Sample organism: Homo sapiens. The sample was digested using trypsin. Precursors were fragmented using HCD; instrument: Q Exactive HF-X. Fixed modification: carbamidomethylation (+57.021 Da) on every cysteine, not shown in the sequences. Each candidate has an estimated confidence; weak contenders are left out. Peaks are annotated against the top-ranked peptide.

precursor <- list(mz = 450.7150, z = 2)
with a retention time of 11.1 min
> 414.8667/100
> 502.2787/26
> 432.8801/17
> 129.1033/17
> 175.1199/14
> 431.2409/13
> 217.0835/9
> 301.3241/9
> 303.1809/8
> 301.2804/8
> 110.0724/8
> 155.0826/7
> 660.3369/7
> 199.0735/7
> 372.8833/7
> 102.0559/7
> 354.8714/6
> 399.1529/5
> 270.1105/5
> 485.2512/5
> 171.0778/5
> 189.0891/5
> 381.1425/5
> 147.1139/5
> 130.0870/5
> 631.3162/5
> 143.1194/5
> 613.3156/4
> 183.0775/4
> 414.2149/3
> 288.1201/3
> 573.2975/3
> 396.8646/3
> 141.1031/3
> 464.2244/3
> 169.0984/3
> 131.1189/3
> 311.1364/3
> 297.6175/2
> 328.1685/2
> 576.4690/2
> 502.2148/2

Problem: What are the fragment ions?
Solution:
mz,ion
175.1199,y1 +R
303.1809,y2 +Q
431.2409,y3 +Q
502.2787,y4 +A
631.3162,y5 +E
183.0775,b2 +[-17.0265]-QA
270.1105,b3 +S
399.1529,b4 +E
414.2149,y3-NH3
485.2512,y4-NH3
613.3156,y5-H2O
381.1425,b4-H2O
155.0826,a2
288.1201,internal ASE
102.0559,imm E

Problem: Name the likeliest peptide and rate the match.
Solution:
1. [-17.0265]-QASEAQQR [almost certain]

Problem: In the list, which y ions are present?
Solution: y1, y2, y3, y4 and y5.

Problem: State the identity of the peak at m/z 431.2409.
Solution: It is y3 at m/z 431.2409: the last 3 residues (QQR), charge 1+.

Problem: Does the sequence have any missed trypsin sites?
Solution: Count: 0.

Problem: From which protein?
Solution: Laminin subunit beta-2 (LAMB2, P55268), residues 1483 to 1490.